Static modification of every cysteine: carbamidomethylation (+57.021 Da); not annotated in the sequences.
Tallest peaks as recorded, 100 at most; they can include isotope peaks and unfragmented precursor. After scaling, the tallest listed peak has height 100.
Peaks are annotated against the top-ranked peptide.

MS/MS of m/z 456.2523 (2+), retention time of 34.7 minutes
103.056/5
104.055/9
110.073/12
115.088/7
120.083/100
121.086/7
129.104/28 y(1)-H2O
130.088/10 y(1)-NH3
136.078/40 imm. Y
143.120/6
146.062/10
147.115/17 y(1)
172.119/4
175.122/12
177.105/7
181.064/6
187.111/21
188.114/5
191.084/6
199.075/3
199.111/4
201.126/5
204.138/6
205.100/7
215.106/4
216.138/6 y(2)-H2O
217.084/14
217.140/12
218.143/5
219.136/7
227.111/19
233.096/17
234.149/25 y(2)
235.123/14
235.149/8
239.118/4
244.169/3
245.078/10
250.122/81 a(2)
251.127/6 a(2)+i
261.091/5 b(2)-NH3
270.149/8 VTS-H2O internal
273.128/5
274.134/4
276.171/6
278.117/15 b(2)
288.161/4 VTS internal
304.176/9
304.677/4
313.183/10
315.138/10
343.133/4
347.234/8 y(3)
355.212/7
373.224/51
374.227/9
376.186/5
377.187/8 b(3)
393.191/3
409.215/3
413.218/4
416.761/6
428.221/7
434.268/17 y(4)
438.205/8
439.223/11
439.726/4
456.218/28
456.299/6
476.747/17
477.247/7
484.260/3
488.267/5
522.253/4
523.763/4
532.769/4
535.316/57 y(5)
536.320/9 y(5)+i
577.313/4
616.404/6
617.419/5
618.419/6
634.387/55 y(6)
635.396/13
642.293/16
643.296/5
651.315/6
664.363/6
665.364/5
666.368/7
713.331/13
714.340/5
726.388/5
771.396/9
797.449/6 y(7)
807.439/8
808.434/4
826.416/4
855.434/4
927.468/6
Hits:
1. NYVTSLSK: 99%
Modifications: none | Theoretical neutral mass: 910.4760 Da | Precursor error: +15.4 ppm | Matched intensity: 35% | Cleavages seen: 7 of 7 | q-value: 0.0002
Probably co-isolated: DEVAPEELAHEK/3 at m/z 456.23, with b(2) 245.08; y(3) 413.22; y(4) 484.26; y(6) 726.39; y(7) 855.43

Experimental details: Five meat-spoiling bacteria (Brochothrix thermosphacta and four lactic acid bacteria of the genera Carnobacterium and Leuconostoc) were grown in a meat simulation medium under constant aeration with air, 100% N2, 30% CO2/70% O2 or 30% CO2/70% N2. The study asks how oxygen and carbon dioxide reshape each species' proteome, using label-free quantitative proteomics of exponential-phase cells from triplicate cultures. The sample: material: bacterial cells; medium: meat simulation medium; time: exponential growth phase. The digest was prepared with trypsin. The measurements used Q Exactive HF-X as the mass spectrometer and HCD for fragmentation.